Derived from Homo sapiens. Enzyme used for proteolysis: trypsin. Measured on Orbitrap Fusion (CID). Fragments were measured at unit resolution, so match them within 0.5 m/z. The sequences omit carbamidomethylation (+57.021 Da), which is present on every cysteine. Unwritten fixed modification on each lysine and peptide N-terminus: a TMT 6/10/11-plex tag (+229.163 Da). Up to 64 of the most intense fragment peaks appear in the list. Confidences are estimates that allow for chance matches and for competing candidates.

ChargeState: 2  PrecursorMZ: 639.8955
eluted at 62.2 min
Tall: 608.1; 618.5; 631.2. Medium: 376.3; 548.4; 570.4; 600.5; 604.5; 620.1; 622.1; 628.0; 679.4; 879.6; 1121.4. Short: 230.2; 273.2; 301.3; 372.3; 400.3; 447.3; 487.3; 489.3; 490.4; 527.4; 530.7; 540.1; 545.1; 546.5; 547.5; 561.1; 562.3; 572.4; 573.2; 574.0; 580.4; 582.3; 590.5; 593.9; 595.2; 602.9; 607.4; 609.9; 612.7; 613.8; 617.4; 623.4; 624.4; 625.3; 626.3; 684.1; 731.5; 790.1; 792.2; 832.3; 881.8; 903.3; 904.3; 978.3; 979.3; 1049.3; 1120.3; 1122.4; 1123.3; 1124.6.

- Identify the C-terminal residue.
  Lysine (K)

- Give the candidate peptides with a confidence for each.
  AVSLMTAK (confident)

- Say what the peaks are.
  - a1+, 273.2
- b1+, 301.3
- a2+, 372.3
- y1+, 376.3
- b2+, 400.3
- y2+, 447.3
- b3+, 487.3
- y3+, 548.4
- a4+, 572.4
- b4+, 600.5
- prec-H2O++, 631.2
- y4+, 679.4
- b5+, 731.5
- y6+, 879.6

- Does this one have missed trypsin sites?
  None were missed.

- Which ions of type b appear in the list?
  b1, b2, b3, b4 and b5.